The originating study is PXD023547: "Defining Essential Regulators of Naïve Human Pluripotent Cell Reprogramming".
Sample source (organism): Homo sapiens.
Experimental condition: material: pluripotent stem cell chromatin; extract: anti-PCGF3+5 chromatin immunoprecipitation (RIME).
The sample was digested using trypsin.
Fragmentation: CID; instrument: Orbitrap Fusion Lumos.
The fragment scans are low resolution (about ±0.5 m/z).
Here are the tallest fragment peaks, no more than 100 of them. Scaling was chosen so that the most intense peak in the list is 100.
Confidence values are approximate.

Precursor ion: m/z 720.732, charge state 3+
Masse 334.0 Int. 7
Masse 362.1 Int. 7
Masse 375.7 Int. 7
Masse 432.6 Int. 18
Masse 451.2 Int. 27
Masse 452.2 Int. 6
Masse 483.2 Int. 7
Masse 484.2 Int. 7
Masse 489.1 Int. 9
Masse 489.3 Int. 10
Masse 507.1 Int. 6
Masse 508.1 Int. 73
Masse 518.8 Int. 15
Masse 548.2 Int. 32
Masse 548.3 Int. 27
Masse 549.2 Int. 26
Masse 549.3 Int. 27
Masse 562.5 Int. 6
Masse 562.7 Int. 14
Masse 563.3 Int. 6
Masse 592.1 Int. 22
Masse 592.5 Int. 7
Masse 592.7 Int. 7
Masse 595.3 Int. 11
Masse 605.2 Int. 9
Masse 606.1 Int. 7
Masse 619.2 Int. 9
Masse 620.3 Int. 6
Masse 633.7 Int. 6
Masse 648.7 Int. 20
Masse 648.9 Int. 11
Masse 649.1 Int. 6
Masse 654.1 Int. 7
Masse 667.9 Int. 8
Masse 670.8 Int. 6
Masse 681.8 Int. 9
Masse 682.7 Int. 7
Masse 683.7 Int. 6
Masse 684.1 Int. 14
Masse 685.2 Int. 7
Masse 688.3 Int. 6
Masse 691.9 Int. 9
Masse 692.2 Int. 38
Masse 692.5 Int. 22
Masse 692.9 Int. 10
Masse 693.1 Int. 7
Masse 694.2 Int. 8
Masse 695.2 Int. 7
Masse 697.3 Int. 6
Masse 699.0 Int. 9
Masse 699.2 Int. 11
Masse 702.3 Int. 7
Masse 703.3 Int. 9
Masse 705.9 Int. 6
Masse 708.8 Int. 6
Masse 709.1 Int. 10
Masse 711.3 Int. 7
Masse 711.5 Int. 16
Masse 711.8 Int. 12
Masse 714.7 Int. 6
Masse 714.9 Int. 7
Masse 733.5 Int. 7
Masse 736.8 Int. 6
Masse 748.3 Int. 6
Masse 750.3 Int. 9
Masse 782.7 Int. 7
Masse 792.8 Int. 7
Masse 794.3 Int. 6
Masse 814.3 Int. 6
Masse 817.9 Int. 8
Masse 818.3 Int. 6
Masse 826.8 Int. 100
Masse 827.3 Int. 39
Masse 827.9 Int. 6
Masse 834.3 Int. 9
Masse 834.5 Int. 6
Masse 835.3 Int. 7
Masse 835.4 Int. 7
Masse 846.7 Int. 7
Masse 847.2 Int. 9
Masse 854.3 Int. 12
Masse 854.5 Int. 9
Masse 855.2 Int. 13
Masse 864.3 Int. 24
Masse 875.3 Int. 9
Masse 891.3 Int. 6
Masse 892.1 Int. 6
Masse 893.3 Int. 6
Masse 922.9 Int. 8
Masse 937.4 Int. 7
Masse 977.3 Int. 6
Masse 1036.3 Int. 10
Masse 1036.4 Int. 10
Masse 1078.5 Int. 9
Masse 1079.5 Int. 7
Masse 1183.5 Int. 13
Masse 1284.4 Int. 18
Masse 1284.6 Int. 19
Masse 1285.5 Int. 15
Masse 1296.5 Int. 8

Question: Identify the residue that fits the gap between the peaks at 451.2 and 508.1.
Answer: The gap is 56.9, which matches glycine (G), residue mass 57.0.

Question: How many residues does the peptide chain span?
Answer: Number of residues: 13.

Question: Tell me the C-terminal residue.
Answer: Lysine [K].

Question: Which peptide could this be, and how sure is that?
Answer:
1) [TMTpro]-YGEPGEVFINK[Glutaryl]GK[TMTpro] (90%)

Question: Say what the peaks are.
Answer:
m/z 432.6: y4++
m/z 451.2: y1
m/z 452.2: y1 isotope
m/z 489.3: y5++
m/z 507.1: b2-H2O
m/z 508.1: y2
m/z 518.8: b7++
m/z 562.7: y6++
m/z 592.1: b8++
m/z 648.7: b9++
m/z 654.1: b3
m/z 667.9: y8-H2O++
m/z 750.3: y3
m/z 826.8: b11++
m/z 855.2: b12++
m/z 864.3: y4
m/z 937.4: b6
m/z 977.3: y5
m/z 1036.4: b7
m/z 1183.5: b8
m/z 1296.5: b9

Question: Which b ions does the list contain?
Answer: b3, b6, b7, b8, b9, b11 and b12.

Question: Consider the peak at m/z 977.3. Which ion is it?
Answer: Ion: y5. m/z: 977.3. Corresponds to the last 5 residues (INKGK), charge 1+.

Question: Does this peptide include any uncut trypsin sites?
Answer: None present.

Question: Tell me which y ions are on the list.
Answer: y1, y2, y3, y4, y5 and y6.